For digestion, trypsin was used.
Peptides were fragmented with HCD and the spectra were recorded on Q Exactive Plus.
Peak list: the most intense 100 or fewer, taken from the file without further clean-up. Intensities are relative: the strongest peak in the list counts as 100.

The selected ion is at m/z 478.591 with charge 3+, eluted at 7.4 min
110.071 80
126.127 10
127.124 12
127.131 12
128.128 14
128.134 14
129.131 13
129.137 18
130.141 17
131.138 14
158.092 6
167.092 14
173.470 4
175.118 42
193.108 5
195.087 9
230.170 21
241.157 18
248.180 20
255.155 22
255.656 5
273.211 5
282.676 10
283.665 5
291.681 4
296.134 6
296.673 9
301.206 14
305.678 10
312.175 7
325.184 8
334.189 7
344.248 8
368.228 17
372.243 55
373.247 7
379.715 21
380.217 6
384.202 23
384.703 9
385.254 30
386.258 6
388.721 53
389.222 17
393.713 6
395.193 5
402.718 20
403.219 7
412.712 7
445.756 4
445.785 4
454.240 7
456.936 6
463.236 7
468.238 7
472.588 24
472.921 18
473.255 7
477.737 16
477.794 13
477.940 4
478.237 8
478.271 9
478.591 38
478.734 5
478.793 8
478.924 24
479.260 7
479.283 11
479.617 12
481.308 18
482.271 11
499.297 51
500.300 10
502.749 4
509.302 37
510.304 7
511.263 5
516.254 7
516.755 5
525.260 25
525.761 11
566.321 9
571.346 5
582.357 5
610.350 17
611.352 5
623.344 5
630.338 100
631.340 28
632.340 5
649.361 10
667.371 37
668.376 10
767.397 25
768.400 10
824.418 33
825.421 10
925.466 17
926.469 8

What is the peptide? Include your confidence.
{"[+229.1629]-AAHTGHMNPLR": 0.99}

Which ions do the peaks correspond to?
{"110.071": "immonium H", "126.127": "reporter", "127.124": "reporter", "127.131": "reporter", "128.128": "reporter", "128.134": "reporter", "129.131": "reporter", "129.137": "reporter", "130.141": "reporter", "131.138": "reporter", "158.092": "y1-NH3", "167.092": "internal GH-CO", "175.118": "y1", "195.087": "internal GH", "230.170": "cleaved tag", "255.155": "b3++", "255.656": "b3++ isotope", "273.211": "a1", "296.134": "internal HTG", "296.673": "b4-H2O++", "301.206": "b1", "305.678": "b4++", "325.184": "b5-H2O++", "334.189": "b5++", "344.248": "a2", "368.228": "y3-NH3", "372.243": "b2", "373.247": "b2 isotope", "384.202": "y6++", "384.703": "y6++ isotope", "385.254": "y3", "386.258": "y3 isotope", "393.713": "b6-H2O++", "402.718": "b6++", "403.219": "b6++ isotope", "412.712": "y7++", "463.236": "y8++", "468.238": "b7++", "472.588": "parent-H2O+++", "472.921": "parent-H2O+++ isotope", "473.255": "parent-H2O+++ 2nd isotope", "478.591": "parent+++", "478.924": "parent+++ isotope", "479.260": "parent+++ 2nd isotope", "481.308": "a3", "482.271": "y4-NH3", "499.297": "y4", "500.300": "y4 isotope", "509.302": "b3", "510.304": "b3 isotope", "516.254": "b8-H2O++", "516.755": "b8-H2O++ isotope", "525.260": "b8++", "525.761": "b8++ isotope", "582.357": "a4", "610.350": "b4", "611.352": "b4 isotope", "630.338": "y5", "631.340": "y5 isotope", "632.340": "y5 2nd isotope", "649.361": "b5-H2O", "667.371": "b5", "668.376": "b5 isotope", "767.397": "y6", "768.400": "y6 isotope", "824.418": "y7", "825.421": "y7 isotope", "925.466": "y8", "926.469": "y8 isotope"}

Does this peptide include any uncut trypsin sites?
Missed sites: 0.

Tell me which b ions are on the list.
b1, b2, b3, b4, b5, b6, b7 and b8.